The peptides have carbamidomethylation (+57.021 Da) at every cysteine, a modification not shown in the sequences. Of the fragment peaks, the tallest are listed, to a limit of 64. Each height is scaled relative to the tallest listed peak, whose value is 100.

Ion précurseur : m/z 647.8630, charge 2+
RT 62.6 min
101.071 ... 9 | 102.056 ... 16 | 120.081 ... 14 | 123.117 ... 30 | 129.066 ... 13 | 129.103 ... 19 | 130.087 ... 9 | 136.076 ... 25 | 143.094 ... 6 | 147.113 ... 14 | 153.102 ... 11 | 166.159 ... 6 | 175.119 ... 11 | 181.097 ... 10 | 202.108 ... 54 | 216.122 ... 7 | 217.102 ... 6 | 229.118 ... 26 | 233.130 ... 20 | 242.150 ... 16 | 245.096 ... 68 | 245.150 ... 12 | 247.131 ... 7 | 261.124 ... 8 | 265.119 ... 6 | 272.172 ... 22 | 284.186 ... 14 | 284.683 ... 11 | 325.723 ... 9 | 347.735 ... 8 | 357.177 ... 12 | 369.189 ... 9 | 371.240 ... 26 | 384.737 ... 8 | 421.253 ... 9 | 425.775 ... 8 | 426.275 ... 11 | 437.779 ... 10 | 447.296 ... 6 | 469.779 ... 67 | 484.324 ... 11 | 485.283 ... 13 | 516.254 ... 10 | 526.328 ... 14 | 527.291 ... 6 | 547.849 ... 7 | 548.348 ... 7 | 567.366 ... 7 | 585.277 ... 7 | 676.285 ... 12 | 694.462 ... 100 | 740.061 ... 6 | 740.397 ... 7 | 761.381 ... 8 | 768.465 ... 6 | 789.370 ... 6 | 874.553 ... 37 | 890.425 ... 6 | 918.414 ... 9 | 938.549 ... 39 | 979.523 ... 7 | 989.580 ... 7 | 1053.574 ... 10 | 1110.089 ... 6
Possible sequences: {"GAIDPM[+15.9949]PLIVPR": "very strong, 99%"}
Modifications: oxidation on M6; Chemical formula: C58H99N15O16S; Precursor error: -0.0 ppm; Intensity explained: 41%; Protein: Uncharacterized protein (Esi_0139_0070, D7FK21); Protein positions: 345-356; Neutral mass: 1293.711 Da
Peak annotations:
101.071	a2
129.066	b2
175.119	y1
242.150	b3
272.172	y2
347.735	y6²⁺
357.177	b4
371.240	y3
421.253	y7²⁺
437.779	y8-CH4SO²⁺
469.779	y8²⁺
484.324	y4
527.291	y9²⁺
694.462	y6
874.553	y8-CH4SO
938.549	y8
989.580	y9-CH4SO
1053.574	y9

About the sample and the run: The sample under study is from Ectocarpus siliculosus. Sample conditions: strain: Ec32; material: histones from isolated nuclei; extract: acid-extracted histones, SDS-PAGE gel band, protease digest. Protease used: trypsin. The peptide ions were fragmented by HCD; the mass spectrometer was Q Exactive HF-X.